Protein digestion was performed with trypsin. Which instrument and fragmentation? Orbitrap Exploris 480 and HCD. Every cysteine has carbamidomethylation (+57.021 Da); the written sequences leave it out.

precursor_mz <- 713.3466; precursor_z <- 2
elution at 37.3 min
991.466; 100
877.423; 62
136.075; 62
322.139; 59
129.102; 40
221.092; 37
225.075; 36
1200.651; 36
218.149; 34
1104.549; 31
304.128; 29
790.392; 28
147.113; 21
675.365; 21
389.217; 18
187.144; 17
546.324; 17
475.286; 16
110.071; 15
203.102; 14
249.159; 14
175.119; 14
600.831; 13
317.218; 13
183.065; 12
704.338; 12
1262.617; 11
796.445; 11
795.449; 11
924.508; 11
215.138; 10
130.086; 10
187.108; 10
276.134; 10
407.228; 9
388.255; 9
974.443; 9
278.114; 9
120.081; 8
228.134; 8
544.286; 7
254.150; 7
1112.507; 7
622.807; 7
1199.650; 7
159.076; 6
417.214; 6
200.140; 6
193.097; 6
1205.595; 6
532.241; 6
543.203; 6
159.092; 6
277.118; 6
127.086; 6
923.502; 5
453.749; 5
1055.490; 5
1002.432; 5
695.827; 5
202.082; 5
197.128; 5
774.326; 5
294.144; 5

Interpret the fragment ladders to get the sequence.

The 2+ precursor ion, m/z 713.3466, has neutral mass 1424.679 Da.

y series, reading in from the C-terminus, initial value water plus a proton (19.018):
y1 147.113: +128.095 = K
y2 218.149: +71.036 = A
y3 317.218: +99.069 = V
y4 388.255: +71.037 = A
y5 475.286: +87.031 = S
y6 546.324: +71.038 = A
y7 675.365: +129.041 = E
y8 790.392: +115.027 = D
y9 877.423: +87.031 = S
y10 991.466: +114.043 = N
y11 1104.549: +113.083 = L/I
y12 1205.595: +101.046 = T
y13 1262.617: +57.022 = G
End of the y ladder to MH+: 163.07 = Y

Here is the b series, read from the N-terminus and starting from a proton (1.007):
b2 221.092: +220.085 = a gap consistent with G + Y
b3 322.139: +101.047 = T

With a calculated mass of 1424.678 Da, YGTLNSDEASAVAK is the matched peptide. The mass differences alone cannot distinguish L from I.

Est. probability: 99%
Labelled peaks: 129.10: y1-H2O | 130.09: y1-NH3 | 136.08: Y immonium | 147.11: y1 | 159.08: internal GT | 187.14: internal TL-CO | 193.10: a2 | 197.13: internal TL-H2O | 200.14: y2-H2O | 202.08: internal NS | 215.14: internal TL | 218.15: y2 | 221.09: b2 | 228.13: internal LN | 294.14: a3 | 304.13: b3-H2O | 317.22: y3 | 322.14: b3 | 388.26: y4 | 417.21: b4-H2O | 475.29: y5 | 532.24: b5-NH3 | 546.32: y6 | 622.81: y13-H2O++ | 675.37: y7 | 704.34: parent-H2O++ | 790.39: y8 | 877.42: y9 | 974.44: y10-NH3 | 991.47: y10 | 1104.55: y11 | 1205.60: y12 | 1262.62: y13